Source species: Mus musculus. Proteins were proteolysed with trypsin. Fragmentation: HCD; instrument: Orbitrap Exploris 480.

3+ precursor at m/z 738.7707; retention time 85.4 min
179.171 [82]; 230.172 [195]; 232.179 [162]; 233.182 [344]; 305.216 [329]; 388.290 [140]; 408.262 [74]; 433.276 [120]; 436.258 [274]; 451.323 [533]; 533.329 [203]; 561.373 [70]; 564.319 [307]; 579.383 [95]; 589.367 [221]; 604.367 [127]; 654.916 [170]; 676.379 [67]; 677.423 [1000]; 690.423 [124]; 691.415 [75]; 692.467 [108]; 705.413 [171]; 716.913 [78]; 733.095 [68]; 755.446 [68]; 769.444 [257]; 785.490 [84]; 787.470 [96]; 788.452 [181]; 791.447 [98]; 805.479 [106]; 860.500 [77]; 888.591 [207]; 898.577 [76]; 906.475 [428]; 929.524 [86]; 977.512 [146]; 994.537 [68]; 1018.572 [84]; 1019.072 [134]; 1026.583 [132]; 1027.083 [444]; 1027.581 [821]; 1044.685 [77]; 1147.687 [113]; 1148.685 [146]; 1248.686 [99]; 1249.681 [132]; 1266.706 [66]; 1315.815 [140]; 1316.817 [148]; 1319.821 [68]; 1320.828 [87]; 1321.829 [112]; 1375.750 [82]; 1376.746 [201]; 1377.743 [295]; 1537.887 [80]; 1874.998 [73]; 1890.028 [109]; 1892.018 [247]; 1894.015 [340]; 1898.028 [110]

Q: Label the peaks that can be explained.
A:
451.323,y1
677.423,y3
805.479,y4
654.916,y6^2+
436.258,b1
564.319,b2
791.447,b4
906.475,b5
977.512,b6
705.413,b7^2+
1537.887,b8
769.444,b8^2+
787.470,y4-H2O
788.452,y4-NH3
408.262,a1
733.095,prec-NH3^3+
305.216,intact tag

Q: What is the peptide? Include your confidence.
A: (+304.21)-MQINDAK(+304.21)QPEK(+304.21) (99%)

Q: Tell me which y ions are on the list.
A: y1, y3, y4 and y6.

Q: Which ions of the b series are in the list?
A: b1, b2, b4, b5, b6, b7 and b8.

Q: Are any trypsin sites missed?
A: 1 skipped, after K7.

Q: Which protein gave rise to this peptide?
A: U3 small nucleolar ribonucleoprotein protein MPP10 (Mphosph10, Q810V0), residues 656 to 666.